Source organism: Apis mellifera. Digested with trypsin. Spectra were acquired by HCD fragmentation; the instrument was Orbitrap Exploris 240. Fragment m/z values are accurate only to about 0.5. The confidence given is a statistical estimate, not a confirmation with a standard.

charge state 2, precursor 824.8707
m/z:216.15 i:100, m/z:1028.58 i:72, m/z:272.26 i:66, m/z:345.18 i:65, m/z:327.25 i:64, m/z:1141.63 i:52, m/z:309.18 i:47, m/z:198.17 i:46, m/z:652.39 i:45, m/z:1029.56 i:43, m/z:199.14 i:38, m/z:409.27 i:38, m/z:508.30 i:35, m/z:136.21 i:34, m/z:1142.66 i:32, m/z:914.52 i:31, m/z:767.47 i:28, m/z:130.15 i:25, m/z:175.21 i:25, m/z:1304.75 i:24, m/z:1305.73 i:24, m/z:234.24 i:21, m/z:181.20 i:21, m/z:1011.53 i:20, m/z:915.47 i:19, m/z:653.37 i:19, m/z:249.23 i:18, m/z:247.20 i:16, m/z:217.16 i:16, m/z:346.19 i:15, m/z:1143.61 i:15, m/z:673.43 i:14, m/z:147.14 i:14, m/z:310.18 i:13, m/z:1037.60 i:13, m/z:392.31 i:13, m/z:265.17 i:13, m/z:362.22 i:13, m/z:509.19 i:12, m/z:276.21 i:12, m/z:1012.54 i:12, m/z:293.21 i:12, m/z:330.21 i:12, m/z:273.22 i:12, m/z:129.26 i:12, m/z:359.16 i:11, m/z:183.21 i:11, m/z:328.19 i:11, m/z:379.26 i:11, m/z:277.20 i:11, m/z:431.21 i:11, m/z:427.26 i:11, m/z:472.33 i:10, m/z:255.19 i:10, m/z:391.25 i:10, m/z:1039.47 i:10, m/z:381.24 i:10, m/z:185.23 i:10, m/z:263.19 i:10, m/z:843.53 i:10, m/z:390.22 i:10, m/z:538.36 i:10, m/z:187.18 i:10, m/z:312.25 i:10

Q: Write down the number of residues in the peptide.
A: Residue count: 13.

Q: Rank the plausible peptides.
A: {"(+42.01)-SSQYINFDNEHPR": "99%"}

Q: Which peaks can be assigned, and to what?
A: 175.21 y1, 272.26 y2, 409.27 y3, 538.36 y4, 652.39 y5, 767.47 y6, 914.52 y7, 1028.58 y8, 1141.63 y9, 1304.75 y10, 130.15 b1, 217.16 b2, 345.18 b3, 508.30 b4, 255.19 y2-NH3, 391.25 y3-H2O, 392.31 y3-NH3, 1011.53 y8-NH3, 327.25 b3-H2O, 136.21 imm Y, 509.19 b4 13C, 653.37 y5 13C, 915.47 y7 13C, 1012.54 y8-NH3 13C, 1029.56 y8 13C, 1142.66 y9 13C, 1305.73 y10 13C

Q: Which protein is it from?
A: Probable methylthioribulose-1-phosphate dehydratase (LOC552014, A0A7M7R8V7), residues 2 to 14.